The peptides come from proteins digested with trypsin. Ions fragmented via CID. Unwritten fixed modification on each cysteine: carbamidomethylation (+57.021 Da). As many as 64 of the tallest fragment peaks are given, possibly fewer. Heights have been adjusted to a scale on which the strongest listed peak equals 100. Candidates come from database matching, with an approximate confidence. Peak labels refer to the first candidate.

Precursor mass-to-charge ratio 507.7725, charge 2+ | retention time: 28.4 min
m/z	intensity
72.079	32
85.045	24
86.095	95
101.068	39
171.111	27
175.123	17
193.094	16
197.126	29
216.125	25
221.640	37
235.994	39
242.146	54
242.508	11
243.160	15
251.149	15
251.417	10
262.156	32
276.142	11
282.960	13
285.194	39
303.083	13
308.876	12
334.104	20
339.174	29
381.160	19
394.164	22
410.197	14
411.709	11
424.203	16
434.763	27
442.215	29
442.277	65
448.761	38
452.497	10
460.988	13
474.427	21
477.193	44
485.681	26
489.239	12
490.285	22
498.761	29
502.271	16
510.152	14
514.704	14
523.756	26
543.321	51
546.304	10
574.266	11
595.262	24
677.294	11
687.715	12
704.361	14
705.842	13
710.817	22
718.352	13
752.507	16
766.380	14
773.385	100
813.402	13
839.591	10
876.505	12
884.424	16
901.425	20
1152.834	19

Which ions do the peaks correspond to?
442.277: y4, 221.640: y4++, 543.321: y5, 773.385: y7, 901.425: y8, 242.146: b2, 884.424: y8-NH3, 442.215: y8-H2O++, 498.761: p-H2O++, 86.095: imm(L/I)

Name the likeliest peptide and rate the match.
IQDDTPLGR
Match probability: 85%

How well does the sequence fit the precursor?
Error in ppm: +16.0 (calculated m/z 507.7644).

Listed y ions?
y4, y5, y7 and y8.

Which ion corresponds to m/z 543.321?
m/z 543.321: y5, the last 5 residues (TPLGR), charge 1+.